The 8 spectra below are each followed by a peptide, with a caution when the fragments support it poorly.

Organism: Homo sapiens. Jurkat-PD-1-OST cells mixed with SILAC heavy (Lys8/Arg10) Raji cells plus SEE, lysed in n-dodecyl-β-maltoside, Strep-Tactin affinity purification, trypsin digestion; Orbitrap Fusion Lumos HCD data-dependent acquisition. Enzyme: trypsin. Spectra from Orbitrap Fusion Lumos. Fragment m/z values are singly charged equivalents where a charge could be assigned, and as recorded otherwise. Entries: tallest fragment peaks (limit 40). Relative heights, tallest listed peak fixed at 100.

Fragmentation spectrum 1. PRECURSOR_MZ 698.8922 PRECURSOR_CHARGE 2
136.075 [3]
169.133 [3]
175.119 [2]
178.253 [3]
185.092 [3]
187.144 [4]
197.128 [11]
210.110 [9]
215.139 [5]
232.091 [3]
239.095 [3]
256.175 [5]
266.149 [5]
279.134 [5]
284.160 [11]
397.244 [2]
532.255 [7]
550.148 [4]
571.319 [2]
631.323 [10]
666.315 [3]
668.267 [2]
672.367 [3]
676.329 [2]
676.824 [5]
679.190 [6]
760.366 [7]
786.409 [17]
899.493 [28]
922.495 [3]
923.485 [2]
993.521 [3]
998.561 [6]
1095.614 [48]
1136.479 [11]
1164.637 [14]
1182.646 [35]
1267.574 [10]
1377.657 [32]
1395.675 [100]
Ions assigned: 256.175 y2 +TK[Label:13C(6)15N(2)], 571.319 y5 +SLD, 672.367 y6 +T, 786.409 y7 +N, 899.493 y8 +I, 998.561 y9 +V, 1095.614 y10 +P, 1182.646 y11 +S, 215.139 b2 +LT, 1164.637 y11-18, 197.128 b2-18, 284.160 b3-18, 187.144 a2, 185.092 int. SP, 397.244 int. SPVI
Assignment: LTSPVINTSLDTK[Label:13C(6)15N(2)] 0.99
PTMs: a heavy SILAC label on K13
Theoretical neutral mass: 1395.7701 Da
Precursor mass error: -0.2 ppm
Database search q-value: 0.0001

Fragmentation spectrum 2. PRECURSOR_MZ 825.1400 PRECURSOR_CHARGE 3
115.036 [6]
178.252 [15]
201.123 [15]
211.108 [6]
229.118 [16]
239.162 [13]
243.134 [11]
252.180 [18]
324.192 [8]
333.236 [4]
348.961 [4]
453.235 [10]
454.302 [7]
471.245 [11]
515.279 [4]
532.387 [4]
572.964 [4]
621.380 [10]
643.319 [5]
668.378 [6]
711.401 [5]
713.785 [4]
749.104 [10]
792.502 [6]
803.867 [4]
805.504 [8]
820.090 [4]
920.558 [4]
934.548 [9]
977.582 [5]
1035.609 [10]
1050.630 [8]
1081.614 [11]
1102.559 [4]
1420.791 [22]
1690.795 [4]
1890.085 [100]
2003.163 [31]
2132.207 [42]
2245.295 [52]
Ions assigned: 252.180 y2 +PK[Label:13C(6)15N(2)], 621.380 y6, 805.504 y8 +AL, 934.548 y9 +E, 1081.614 y10 +F, 1420.791 y13 +PEL, 1890.085 y17, 2003.163 y18 +L, 2132.207 y19 +E, 2245.295 y20 +I, 749.104 y20^3, 229.118 b2 +EV, 471.245 b4 +IE, 211.108 b2-18, 324.192 b3-18, 453.235 b4-18, 1035.609 b9-18, 201.123 a2, 243.134 int. IE, 333.236 int. PVK[Label:13C(6)15N(2)]
Assignment: EVIELPVK[Label:13C(6)15N(2)]HPELFEALGIAQPK[Label:13C(6)15N(2)] 0.90
PTMs: a heavy SILAC label on K8 and a heavy SILAC label on K22
Theoretical neutral mass: 2472.3963 Da
Precursor mass error: +0.8 ppm
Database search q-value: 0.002

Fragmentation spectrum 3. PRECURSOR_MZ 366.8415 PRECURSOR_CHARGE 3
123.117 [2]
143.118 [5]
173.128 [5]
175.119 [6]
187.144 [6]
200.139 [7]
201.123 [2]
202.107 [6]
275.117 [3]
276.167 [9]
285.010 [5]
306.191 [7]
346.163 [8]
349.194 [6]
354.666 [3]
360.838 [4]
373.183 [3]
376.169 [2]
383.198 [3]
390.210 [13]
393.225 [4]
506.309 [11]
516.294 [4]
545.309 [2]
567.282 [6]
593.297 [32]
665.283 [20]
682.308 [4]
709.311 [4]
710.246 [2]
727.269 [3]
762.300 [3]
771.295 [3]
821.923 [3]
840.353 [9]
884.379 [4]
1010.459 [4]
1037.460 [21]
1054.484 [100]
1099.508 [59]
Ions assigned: 175.119 y1 +R, 276.167 y2 +T, 390.210 y3 +N, 771.295 y6 +D[Cation:Ca]ID, 884.379 y7 +L, 709.311 b6, 373.183 y3-17, 187.144 a2, 360.838 parent-18^3
Assignment: TLLDIDNTR with a calcium ion in place of two protons (+37.947 Da); the site is not settled 0.40

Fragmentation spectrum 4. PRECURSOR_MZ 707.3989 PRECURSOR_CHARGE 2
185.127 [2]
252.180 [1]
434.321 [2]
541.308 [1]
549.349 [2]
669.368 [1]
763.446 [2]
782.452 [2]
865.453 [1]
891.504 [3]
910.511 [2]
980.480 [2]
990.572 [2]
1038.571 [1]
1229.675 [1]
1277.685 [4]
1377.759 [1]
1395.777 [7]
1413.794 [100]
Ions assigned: 185.127 y1 +R[Label:13C(6)15N(4)], 434.321 y3 +IK[Label:13C(6)15N(2)], 549.349 y4 +D, 763.446 y6 +VD, 891.504 y7 +Q, 990.572 y8 +V, 1277.685 y11 +GTE, 865.453 b8, 980.480 b9 +D, 1229.675 b11 +IK[Label:13C(6)15N(2)], 1413.794 parent
Assignment: K[Label:13C(6)15N(2)]GTEVQVDDIK[Label:13C(6)15N(2)]R[Label:13C(6)15N(4)] 0.90
PTMs: a heavy SILAC label on K1, a heavy SILAC label on K11 and a heavy SILAC label on R12
Theoretical neutral mass: 1412.7834 Da
Precursor mass error: -0.1 ppm
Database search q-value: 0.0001

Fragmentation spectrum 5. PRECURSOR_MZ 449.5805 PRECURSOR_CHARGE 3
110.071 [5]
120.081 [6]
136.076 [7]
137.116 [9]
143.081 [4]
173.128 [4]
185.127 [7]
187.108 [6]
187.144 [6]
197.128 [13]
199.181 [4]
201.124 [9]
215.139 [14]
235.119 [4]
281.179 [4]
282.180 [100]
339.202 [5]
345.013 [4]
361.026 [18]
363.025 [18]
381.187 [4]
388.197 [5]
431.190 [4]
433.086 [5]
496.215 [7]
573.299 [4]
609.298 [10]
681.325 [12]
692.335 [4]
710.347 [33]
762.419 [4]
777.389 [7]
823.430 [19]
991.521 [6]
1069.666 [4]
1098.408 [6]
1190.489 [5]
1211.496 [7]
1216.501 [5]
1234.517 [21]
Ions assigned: 185.127 y1 +R[Label:13C(6)15N(4)], 282.180 y2 +P, 777.389 y6, 991.521 y8 +TL, 573.299 b10-17^2, 215.139 a2, 381.187 int. DEK[Label:13C(6)15N(2)], 496.215 int. DEK[Label:13C(6)15N(2)]D
Assignment: ELLTLDEK[Label:13C(6)15N(2)]DPR[Label:13C(6)15N(4)] 0.40

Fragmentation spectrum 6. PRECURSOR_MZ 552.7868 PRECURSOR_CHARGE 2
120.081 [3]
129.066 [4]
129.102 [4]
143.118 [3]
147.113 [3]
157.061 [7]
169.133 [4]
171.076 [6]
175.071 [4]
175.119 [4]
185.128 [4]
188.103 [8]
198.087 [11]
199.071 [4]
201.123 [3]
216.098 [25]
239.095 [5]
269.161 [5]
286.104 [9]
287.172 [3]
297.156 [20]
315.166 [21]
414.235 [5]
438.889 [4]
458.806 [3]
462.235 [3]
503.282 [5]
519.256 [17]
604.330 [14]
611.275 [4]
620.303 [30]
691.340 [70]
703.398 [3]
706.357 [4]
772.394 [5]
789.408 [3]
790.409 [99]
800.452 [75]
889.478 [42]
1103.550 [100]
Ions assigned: 185.128 y1 +R[Label:13C(6)15N(4)], 462.235 y4 +GYG, 519.256 y5 +G, 620.303 y6 +T, 691.340 y7 +A, 790.409 y8 +V, 889.478 y9 +V, 216.098 b2 +NT, 315.166 b3 +V, 414.235 b4 +V, 772.394 y8-18, 198.087 b2-18, 199.071 b2-17, 297.156 b3-18, 188.103 a2, 287.172 a3, 201.123 int. TV
Assignment: NTVVATGGYGR[Label:13C(6)15N(4)] 0.99
PTMs: a heavy SILAC label on R11
Theoretical neutral mass: 1103.5599 Da
Precursor mass error: -0.8 ppm
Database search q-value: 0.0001

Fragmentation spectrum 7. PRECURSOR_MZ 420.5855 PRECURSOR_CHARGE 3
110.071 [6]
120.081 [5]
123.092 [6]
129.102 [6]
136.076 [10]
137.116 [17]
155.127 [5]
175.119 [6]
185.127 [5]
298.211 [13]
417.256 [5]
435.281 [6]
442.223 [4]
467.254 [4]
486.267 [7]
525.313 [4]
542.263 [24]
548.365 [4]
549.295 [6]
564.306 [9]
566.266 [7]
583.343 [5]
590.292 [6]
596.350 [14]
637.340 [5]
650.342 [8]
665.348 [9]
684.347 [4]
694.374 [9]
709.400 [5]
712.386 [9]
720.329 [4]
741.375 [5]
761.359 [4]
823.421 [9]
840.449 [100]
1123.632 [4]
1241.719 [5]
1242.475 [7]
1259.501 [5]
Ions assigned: 155.127 y1 +K[Label:13C(6)15N(2)], 583.343 y4 +EYK[Label:13C(6)15N(2)], 712.386 y5 +E, 1123.632 y9, 435.281 b4, 548.365 b5 +I, 137.116 y1-18, 694.374 y5-18, 136.076 imm(Y)
Assignment: K[Label:13C(6)15N(2)]IQGIEEYK[Label:13C(6)15N(2)]K[Label:13C(6)15N(2)] 0.85
PTMs: a heavy SILAC label on K1, a heavy SILAC label on K9 and a heavy SILAC label on K10
Theoretical neutral mass: 1258.7347 Da
Precursor mass error: -0.1 ppm
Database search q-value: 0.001

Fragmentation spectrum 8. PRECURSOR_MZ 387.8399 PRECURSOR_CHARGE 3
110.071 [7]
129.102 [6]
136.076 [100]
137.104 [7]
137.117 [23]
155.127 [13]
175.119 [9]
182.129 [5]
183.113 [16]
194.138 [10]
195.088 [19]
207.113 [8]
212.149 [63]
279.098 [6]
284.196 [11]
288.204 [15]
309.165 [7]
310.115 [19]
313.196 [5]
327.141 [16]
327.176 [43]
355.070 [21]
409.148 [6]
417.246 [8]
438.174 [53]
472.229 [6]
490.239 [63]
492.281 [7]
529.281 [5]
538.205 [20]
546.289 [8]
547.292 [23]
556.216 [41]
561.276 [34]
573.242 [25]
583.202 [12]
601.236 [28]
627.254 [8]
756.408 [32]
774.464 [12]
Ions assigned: 155.127 y1 +K[Label:13C(6)15N(2)], 212.149 y2 +G, 327.176 y3 +D, 490.239 y4 +Y, 561.276 y5 +A, 195.088 b2 +GH, 310.115 b3 +D, 438.174 b4 +Q, 601.236 b5 +Y, 137.117 y1-18, 194.138 y2-18, 309.165 y3-18, 472.229 y4-18, 573.242 a5, 279.098 int. YD, 110.071 imm(H), 136.076 imm(Y)
Assignment: GHDQYAYDGK[Label:13C(6)15N(2)] 0.99
PTMs: a heavy SILAC label on K10
Theoretical neutral mass: 1160.4978 Da
Precursor mass error: +0.1 ppm
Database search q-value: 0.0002